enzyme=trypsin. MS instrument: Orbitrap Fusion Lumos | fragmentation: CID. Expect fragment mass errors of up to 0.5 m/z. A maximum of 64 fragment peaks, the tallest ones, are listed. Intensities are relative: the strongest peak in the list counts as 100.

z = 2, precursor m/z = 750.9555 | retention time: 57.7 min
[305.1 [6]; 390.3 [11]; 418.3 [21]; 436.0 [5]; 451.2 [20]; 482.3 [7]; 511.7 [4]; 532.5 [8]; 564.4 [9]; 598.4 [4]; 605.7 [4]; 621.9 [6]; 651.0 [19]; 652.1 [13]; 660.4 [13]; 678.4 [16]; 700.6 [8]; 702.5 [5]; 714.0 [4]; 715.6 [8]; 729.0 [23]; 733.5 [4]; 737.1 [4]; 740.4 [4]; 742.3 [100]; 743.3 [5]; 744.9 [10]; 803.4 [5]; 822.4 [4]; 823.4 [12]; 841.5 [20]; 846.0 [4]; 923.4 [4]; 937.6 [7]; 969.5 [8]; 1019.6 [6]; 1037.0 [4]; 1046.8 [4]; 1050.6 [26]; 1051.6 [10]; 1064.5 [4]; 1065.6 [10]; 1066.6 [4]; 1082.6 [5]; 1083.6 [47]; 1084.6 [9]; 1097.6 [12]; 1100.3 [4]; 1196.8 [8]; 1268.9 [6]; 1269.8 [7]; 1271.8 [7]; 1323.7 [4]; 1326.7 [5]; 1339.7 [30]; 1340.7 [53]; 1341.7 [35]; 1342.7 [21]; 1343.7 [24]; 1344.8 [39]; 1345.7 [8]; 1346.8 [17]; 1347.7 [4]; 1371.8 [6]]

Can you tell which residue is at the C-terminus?
K = lysine.

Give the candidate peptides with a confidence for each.
  (+304.21)-INQYNLK(+304.21) (99%)

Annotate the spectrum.
a1 390.3, b1 418.3, y1 451.2, y2 564.4, b3 660.4, y3 678.4, prec-18^2 742.3, b4 823.4, y4 841.5, b5 937.6, y5 969.5, b6 1050.6, b6 isotope 1051.6, y6-18 1065.6, y6 1083.6, y6 isotope 1084.6